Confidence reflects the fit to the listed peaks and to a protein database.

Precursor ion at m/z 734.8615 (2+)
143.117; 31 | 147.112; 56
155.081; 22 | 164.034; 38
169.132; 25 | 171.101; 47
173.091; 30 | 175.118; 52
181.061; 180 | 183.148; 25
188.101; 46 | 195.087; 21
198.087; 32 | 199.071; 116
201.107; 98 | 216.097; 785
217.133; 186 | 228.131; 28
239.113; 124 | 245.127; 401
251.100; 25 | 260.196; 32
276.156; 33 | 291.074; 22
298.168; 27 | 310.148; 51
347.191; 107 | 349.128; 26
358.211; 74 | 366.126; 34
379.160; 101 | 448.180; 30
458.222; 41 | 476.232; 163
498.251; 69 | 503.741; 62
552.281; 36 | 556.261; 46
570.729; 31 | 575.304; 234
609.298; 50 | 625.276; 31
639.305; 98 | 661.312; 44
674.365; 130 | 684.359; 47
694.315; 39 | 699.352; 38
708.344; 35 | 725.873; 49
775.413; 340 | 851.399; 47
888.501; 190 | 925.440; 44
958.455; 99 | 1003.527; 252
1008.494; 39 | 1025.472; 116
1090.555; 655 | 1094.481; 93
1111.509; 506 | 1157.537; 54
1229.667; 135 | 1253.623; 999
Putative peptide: SQYSDLTVVEAEK
Confidence: confident
Not ruled out: none in contention
Modifications: none
Chemical formula: C63H101N15O25
Theoretical neutral mass: 1467.7093 Da
Intensity explained: 57%
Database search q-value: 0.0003
Measured neutral mass: 1467.708 Da
Annotation: 1253.623 [y11], 216.097 [b2], 1090.555 [y10], 775.413 [y7], 1003.527 [y9], 575.304 [y5], 888.501 [y8], 476.232 [y4], 674.365 [y6], 199.071 [b2-NH3], 347.191 [y3], 379.160 [b3], 147.112 [y1], 188.101 [a2], 458.222 [y4-H2O], 694.315 [b6], 366.126 [int(YSD)], 276.156 [y2], 198.087 [b2-H2O], 448.180 [b4-H2O], 251.100 [int(YS)]

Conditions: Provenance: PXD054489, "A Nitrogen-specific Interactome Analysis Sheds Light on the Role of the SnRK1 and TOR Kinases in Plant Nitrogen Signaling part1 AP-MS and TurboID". Sample origin: Arabidopsis thaliana. AP-MS: IgG magnetic bead purification of GSrhino baits, on-bead Trypsin/Lys-C digest. PL-MS: TurboID biotinylation, streptavidin enrichment under denaturing conditions, on-bead digest plus acid elution. Nano-LC on 50 cm µPAC C18 column, Q Exactive DDA top5, positive mode. Sample details: strain: PSB-D cell culture; material: cell suspension culture cells. Digestion of the proteins employed trypsin. For these measurements the instrument was Q Exactive.